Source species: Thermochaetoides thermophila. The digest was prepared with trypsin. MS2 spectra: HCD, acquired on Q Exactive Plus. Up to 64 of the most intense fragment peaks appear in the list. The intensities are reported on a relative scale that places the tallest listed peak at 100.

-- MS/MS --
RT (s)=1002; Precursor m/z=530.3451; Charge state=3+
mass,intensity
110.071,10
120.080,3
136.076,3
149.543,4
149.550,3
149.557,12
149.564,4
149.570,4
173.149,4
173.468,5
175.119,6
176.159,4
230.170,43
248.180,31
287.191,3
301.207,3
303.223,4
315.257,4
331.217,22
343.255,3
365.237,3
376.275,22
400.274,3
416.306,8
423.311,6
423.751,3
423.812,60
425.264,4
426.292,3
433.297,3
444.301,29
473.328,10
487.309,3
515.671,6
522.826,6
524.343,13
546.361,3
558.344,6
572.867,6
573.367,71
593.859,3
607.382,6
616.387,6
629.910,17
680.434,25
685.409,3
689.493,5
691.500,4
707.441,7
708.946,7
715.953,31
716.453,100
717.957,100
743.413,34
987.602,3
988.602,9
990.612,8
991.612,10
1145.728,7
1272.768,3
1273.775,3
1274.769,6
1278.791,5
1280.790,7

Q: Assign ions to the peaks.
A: 376.28 [y(1)]; 423.81 [y(3)^2]; 1145.73 [y(6)]; 573.37 [y(6)^2]; 629.91 [y(7)^2]; 331.22 [b(1)]; 444.30 [b(2)]; 743.41 [b(5)]; 607.38 [b(7)^2]; 426.29 [b(2)-H2O]; 303.22 [a(1)]; 416.31 [a(2)]; 524.34 [parent-H2O^3]; 230.17 [intact tag]

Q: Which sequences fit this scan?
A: (tmt)-TIPSDLK(tmt)K(tmt) - 95%

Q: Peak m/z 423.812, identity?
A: You are looking at y(3)^2 at m/z 423.812, which corresponds to the last 3 residues (LKK), charge 2+.

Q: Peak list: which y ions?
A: y1, y3, y6 and y7.